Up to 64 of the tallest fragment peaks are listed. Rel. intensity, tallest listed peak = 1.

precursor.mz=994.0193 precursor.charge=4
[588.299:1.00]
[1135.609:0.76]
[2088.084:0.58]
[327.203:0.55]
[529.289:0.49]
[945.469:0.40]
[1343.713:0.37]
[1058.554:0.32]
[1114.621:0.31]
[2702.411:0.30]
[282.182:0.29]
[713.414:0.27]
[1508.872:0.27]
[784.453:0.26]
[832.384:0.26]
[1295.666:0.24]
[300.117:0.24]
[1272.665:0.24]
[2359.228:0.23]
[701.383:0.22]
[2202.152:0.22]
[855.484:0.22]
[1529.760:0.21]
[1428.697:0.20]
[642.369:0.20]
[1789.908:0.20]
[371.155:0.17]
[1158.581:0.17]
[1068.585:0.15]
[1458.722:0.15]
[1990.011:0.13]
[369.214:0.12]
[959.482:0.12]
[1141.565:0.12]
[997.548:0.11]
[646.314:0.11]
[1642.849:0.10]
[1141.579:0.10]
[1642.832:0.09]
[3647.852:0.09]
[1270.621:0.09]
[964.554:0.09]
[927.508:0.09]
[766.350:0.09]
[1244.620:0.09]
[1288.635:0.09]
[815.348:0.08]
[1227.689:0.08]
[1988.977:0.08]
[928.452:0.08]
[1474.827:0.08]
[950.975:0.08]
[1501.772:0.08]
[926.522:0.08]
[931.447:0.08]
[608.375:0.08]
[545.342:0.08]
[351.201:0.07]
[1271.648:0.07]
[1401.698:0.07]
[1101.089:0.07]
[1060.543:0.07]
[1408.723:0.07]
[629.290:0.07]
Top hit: (+57.02)-GLVPALSYNGEIITESAIVAQFLADAHPSHLLPASDAK [0.35]
Neutral mass: 3972.048 Da
Interpreted peaks:
- 282.18: int(PAL)
- 327.20: b3
- 369.21: int(PALS)
- 371.16: int(PASD)
- 588.30: y6
- 608.38: b6
- 646.31: int(PALSYN)
- 701.38: y7
- 950.98: y18-NH3++
- 959.48: y18++
- 1101.09: y21++
- 1135.61: y11
- 1141.57: b11-NH3
- 1158.58: b11
- 1271.65: b12
- 1272.67: y12
- 1343.71: y13
- 1458.72: y14
- 1529.76: y15
- 1642.85: y16
- 1789.91: y17
- 2088.08: y20
- 2359.23: y23
- 2702.41: y26

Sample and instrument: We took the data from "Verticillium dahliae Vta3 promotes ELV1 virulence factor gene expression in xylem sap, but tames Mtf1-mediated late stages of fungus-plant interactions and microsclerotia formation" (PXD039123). The biological material was derived from Verticillium dahliae JR2. Sample conditions: strain: JR2; material: mycelium; medium: potato dextrose medium; time: 5 days growth; extract: GFP-Trap pull-down eluate. Proteins were digested with trypsin. Source instrument: Q Exactive HF. The software merged each recognised isotope cluster into one peak at charge 1.